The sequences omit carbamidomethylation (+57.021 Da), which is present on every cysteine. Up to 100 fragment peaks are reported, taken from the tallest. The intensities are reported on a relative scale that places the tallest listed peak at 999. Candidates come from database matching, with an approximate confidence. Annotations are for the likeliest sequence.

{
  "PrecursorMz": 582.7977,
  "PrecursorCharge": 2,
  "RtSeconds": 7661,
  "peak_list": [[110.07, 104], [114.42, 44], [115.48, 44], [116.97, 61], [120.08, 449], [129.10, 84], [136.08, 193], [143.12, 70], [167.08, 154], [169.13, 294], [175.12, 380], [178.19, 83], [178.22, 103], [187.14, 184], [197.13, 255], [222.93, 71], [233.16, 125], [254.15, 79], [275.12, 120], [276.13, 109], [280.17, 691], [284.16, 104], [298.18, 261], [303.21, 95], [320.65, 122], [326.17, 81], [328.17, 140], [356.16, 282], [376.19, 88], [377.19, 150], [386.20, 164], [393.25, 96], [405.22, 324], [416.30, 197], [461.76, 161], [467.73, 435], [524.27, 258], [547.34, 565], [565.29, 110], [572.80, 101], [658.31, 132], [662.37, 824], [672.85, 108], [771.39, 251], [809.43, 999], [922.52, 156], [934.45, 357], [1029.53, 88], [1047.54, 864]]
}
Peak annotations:
120.08  immonium F
175.12  y1
303.21  y2
328.17  a3
356.16  b3
376.19  int IFD
405.22  y6++
416.30  y3
461.76  y7++
547.34  y4
662.37  y5
809.43  y6
922.52  y7
Match: (pyro)-QMIFDMLKR
Assignment confidence: confident
PTMs: cyclisation to pyroglutamate on the N-terminus
Chemical formula: C52H85N13O13S2
Error: -2.0 ppm
Bond coverage: 7 of 8
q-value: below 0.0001
Taxon: Homo sapiens
Precursor neutral mass: 1163.581 Da
Order not fixed by the main ion series: Q1-M2

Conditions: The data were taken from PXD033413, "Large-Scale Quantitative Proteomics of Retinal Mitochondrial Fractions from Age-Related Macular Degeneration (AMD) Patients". The sample is from Homo sapiens. Sample conditions: material: retinal pigment epithelium, organelle-enriched fraction; clinical group: early AMD (Minnesota Grading System stage 2). Digestion protease: trypsin. The peptides were measured on Orbitrap Fusion Lumos.